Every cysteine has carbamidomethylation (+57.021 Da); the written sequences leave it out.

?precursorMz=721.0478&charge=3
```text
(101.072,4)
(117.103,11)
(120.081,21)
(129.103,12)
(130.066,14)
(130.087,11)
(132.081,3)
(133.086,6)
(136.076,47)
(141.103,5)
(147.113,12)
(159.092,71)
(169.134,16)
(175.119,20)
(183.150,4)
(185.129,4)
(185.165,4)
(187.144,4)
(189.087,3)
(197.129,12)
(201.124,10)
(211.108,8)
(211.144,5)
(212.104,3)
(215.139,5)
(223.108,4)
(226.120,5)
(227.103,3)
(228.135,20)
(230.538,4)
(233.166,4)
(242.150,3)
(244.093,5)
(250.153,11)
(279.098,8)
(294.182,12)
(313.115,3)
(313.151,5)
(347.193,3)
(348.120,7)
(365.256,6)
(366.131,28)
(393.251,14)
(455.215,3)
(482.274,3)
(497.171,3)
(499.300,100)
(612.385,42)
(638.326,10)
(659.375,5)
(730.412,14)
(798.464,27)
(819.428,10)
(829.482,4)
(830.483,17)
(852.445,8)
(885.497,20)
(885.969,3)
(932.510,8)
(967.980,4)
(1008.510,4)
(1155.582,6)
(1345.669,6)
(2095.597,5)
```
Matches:
* VPPVPEAELTDQSWLPAGVR: 99%
Calculated mass: 2160.1215 Da | Explained intensity: 57% | Bonds covered: 10 of 19 | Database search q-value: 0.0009 | Source protein: Nucleolar protein 6 (Nol6, Q8R5K4) | Protein's organism: Mus musculus
Fragment annotation: 101.072 Imm-Q | 159.092 Imm-W | 169.134 a2 | 175.119 y1 | 183.150 internal-LP-CO | 187.144 internal-LT-CO | 197.129 b2 | 211.144 internal-LP | 215.139 internal-LT | 226.120 internal-PAG | 227.103 internal-PE | 228.135 internal-AGV | 244.093 internal-DQ | 250.153 y5++ | 294.182 b3 | 365.256 a4 | 393.251 b4 | 482.274 y5-NH3 | 499.300 y5 | 612.385 y6 | 798.464 y7 | 819.428 b8 | 885.497 y8 | 932.510 b9 | 1345.669 b13-H2O

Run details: The sample originates from Mus musculus. Digestion protease: trypsin. Instrument = Q Exactive HF. The software merged each recognised isotope cluster into one peak at charge 1.